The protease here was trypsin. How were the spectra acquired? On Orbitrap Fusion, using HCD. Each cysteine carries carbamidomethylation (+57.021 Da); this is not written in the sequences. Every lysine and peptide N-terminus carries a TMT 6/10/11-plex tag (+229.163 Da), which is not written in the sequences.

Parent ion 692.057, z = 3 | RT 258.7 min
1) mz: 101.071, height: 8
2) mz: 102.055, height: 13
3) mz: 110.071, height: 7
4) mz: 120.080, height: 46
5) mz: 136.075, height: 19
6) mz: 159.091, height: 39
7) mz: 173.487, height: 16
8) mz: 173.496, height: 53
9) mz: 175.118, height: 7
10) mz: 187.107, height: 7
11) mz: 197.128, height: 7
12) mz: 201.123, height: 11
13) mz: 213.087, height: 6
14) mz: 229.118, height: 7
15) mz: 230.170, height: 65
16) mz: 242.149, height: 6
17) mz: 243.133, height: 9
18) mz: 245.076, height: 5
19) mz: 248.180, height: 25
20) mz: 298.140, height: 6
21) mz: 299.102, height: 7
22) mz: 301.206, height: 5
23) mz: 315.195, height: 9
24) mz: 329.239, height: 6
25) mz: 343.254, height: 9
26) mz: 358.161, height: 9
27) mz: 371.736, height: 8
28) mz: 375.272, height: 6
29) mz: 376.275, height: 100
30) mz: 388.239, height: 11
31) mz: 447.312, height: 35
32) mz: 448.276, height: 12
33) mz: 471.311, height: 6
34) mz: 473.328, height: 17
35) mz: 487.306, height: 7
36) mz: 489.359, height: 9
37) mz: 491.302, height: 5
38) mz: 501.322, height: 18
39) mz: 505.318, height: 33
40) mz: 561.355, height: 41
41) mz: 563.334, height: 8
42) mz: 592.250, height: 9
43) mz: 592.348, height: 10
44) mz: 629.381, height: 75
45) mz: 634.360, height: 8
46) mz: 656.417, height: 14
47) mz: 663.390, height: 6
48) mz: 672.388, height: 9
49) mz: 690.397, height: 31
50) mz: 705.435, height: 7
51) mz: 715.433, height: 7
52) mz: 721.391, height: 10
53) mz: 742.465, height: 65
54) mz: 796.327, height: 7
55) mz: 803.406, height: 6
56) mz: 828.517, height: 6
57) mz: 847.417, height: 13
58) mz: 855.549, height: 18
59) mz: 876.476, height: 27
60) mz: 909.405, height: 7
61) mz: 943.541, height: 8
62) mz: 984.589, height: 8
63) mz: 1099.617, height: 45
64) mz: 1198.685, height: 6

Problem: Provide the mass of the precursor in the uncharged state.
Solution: Computed: 2073.149 Da. Method: (m/z − 1.00728) × 3.

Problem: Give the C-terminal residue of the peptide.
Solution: Lysine, symbol K.

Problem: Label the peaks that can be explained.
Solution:
101.07 → Imm-Q
102.06 → Imm-E
159.09 → Imm-W
201.12 → internal SL
230.17 → tag ion
242.15 → internal LQ
243.13 → internal LE
245.08 → internal ED
301.21 → b1
358.16 → internal LED
376.28 → y1
388.24 → b2
447.31 → y2
473.33 → a3
501.32 → b3
561.36 → y3
629.38 → b4
672.39 → y4-H2O
690.40 → y4
742.47 → b5
855.55 → b6
876.48 → y5
984.59 → b7
1099.62 → b8
1198.69 → b9

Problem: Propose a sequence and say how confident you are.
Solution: ASLQLLEDVWENAK, 99%

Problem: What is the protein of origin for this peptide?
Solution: NAD(P)(+)--arginine ADP-ribosyltransferase (ART3, A0A4X1SYL8), residues 61 to 74.

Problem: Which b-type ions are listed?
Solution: b1, b2, b3, b4, b5, b6, b7, b8 and b9.